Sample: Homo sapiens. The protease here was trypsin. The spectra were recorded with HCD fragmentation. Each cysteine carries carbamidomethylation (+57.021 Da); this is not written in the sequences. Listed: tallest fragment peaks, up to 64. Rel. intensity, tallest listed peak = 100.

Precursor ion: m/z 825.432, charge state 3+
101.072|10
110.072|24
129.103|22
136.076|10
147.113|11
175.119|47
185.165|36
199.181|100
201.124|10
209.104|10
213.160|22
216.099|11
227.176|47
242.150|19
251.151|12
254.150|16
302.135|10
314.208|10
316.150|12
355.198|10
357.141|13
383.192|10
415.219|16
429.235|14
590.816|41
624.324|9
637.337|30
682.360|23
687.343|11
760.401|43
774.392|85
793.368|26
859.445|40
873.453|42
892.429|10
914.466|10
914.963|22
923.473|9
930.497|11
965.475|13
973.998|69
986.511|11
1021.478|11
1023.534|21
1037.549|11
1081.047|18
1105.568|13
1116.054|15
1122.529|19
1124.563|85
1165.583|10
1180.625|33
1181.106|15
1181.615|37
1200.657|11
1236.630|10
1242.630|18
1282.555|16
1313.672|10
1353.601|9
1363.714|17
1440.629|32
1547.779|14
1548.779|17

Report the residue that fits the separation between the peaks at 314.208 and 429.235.
Observed 115.027, residue mass 115.027, matched to aspartate (D).

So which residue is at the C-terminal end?
Arginine, i.e. R.

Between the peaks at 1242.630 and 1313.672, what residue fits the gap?
The interval measures 71.042 and matches alanine (A), residue mass 71.037.

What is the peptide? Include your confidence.
ILSDVTQGLPHAHSACLEELKR
ID confidence: firm

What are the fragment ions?
m/z 101.072: imm(Q)
m/z 110.072: imm(H)
m/z 175.119: y1
m/z 199.181: a2
m/z 201.124: int. LS
m/z 209.104: int. HA
m/z 227.176: b2
m/z 302.135: int. SDV
m/z 314.208: b3
m/z 316.150: int. LSD
m/z 415.219: int. LSDV
m/z 429.235: b4
m/z 774.392: y13++
m/z 859.445: y15++
m/z 914.466: y16-H2O++
m/z 914.963: y16-NH3++
m/z 923.473: y16++
m/z 965.475: b18++
m/z 973.998: y17++
m/z 1023.534: y18++
m/z 1081.047: y19++
m/z 1105.568: y9
m/z 1116.054: y20-NH3++
m/z 1124.563: y20++
m/z 1181.106: y21++
m/z 1181.615: y21++ iso1
m/z 1242.630: y10
m/z 1313.672: y11
m/z 1547.779: y13
m/z 1548.779: y13 iso1